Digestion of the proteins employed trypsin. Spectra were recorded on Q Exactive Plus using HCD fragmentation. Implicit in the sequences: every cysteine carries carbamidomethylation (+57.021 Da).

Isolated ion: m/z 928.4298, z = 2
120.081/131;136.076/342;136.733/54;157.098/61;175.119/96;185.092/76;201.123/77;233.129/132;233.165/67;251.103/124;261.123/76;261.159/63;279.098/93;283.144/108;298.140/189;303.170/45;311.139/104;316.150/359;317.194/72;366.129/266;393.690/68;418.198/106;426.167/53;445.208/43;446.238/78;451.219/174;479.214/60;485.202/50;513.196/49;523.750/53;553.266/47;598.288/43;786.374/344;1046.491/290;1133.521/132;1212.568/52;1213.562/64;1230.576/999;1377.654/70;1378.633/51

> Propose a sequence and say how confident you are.
LSDYFPSPYPNEEAAR (near certain, 99%)

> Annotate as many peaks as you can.
175.119 → y1
317.194 → y3
446.238 → y4
786.374 → y7
1046.491 → y9
523.750 → y9++
1133.521 → y10
1230.576 → y11
1377.654 → y12
201.123 → b2
316.150 → b3
479.214 → b4
1212.568 → y11-H2O
298.140 → b3-H2O
451.219 → a4
157.098 → internal PS-CO
185.092 → internal PS
233.129 → internal PY-CO
251.103 → internal DY-CO
261.123 → internal PY
279.098 → internal DY
283.144 → internal YF-CO
311.139 → internal YF
366.129 → internal SDY
426.167 → internal DYF
445.208 → internal PSPY
513.196 → internal SDYF
120.081 → Imm-F
136.076 → Imm-Y
1213.562 → y11-H2O isotope

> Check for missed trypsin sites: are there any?
Zero.

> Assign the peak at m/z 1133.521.
The ion y10 gives the peak at m/z 1133.521; it corresponds to the last 10 residues (SPYPNEEAAR), charge 1+.

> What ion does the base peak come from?
Ion y11 is the peak at m/z 1230.576: the last 11 residues (PSPYPNEEAAR), charge 1+.

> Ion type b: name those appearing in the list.
b2, b3 and b4.